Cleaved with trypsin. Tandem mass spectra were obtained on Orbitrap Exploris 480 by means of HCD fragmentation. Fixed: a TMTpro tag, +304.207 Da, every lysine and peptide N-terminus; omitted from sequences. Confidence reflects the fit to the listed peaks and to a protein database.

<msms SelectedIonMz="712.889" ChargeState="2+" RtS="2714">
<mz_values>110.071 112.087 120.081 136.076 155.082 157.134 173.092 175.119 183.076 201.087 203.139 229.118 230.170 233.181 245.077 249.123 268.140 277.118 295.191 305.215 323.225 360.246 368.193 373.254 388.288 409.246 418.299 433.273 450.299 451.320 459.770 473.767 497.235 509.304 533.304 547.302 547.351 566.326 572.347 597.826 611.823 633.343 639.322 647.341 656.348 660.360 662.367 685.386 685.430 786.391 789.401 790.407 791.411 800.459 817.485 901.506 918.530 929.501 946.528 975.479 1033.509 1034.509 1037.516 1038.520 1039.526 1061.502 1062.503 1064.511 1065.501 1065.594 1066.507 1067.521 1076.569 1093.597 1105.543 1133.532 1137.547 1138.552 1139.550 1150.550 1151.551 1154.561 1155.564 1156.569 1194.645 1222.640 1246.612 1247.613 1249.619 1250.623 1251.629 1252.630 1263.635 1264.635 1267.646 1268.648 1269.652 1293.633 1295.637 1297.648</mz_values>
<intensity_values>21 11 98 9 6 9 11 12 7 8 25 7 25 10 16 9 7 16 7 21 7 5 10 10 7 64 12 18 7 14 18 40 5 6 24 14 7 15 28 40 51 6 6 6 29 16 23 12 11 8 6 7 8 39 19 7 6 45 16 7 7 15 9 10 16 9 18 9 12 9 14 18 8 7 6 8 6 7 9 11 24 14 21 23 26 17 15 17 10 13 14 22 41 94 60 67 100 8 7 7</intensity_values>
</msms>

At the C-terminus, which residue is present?
L/I, that is, leucine or isoleucine.

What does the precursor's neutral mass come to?
The m/z less the proton mass (1.00728), all multiplied by 2, is 1423.763 Da.

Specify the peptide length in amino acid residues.
Peptide length = 9 residues.

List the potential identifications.
QRIDEFEAL [confident, 99%]

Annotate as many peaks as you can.
| m/z | ion |
|---|---|
| 120.081 | imm. F |
| 409.246 | b4^2 |
| 611.823 | b7^2 |
| 929.501 | b5-NH3 |
| 473.767 | b5^2 |
| 800.459 | b4-NH3 |
| 572.347 | b2-NH3 |
| 1194.645 | a7 |
| 203.139 | y2 |
| 305.215 | cleaved tag |
| 817.485 | b4 |
| 433.273 | b1 |
| 1222.640 | b7 |
| 946.528 | b5 |
| 547.302 | b6^2 |
| 112.087 | imm. R-NH3 |
| 685.430 | b3-NH3 |
| 1065.594 | a6 |
| 1076.569 | b6-NH3 |
| 1093.597 | b6 |
| 975.479 | y8-NH3 |
| 647.341 | b8^2 |
| 918.530 | a5 |

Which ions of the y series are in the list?
y2.